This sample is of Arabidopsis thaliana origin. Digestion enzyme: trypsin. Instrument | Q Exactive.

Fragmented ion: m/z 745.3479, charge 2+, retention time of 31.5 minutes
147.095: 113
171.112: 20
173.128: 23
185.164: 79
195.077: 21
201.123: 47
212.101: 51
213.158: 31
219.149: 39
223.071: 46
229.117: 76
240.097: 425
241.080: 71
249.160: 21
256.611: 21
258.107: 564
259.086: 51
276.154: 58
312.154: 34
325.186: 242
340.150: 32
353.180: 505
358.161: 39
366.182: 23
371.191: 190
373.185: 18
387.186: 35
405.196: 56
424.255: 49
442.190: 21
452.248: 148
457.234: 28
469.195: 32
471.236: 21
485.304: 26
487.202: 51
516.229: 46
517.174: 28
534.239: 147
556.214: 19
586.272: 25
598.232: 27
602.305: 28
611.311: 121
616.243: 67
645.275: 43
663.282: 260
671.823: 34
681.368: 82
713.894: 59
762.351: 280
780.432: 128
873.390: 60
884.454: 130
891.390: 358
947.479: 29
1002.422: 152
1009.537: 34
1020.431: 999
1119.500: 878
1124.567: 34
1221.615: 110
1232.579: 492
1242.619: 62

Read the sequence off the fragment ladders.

A neutral mass of 1488.681 Da follows from the precursor at m/z 745.3479 with charge 2+.

With water plus a proton (19.018) as the starting point, the y ladder from the C-terminus reads:
y2 276.154: +257.136 = possibly A + W, or E + K, or R + T
y3 405.196: +129.042 = E
y4 534.239: +129.043 = E
y5 663.282: +129.043 = E
y6 762.351: +99.069 = V
y7 891.390: +129.039 = E
y8 1020.431: +129.041 = E
y9 1119.500: +99.069 = V
y10 1232.579: +113.079 = L/I
Last y ion to MH+: 257.11 = possibly A + W, or E + Q

b series (read from the N-terminus; start 1.007, a proton):
b2 258.107: +257.100 = possibly A + W, or E + Q
b3 371.191: +113.084 = L/I

Partial sequence: [257.100]LVEEVEEE[257.136]. Each L may be isoleucine.

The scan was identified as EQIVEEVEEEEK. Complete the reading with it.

EQ accounts for the 257.100 gap (calc. 257.101).
EK accounts for the 257.136 gap (calc. 257.138).
Its calculated mass is 1488.683 Da, and the precursor gives 1488.681.

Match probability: 99%
Peak labels: 1020.43 y8, 1119.50 y9, 258.11 b2, 353.18 b3-H2O, 1232.58 y10, 240.10 b2-H2O, 891.39 y7, 762.35 y6, 663.28 y5, 371.19 b3, 1002.42 y8-H2O, 452.25 b4-H2O, 534.24 y4, 185.16 internal IV-CO, 229.12 internal VE, 241.08 b2-NH3, 276.15 y2, 405.20 y3, 487.20 internal EEVE, 201.12 internal VE-CO, 516.23 y4-H2O, 645.28 y5-H2O, 358.16 internal VEE, 387.19 y3-H2O, 671.82 y11-H2O²⁺, 340.15 internal VEE-H2O, 213.16 internal IV, 517.17 internal EEEE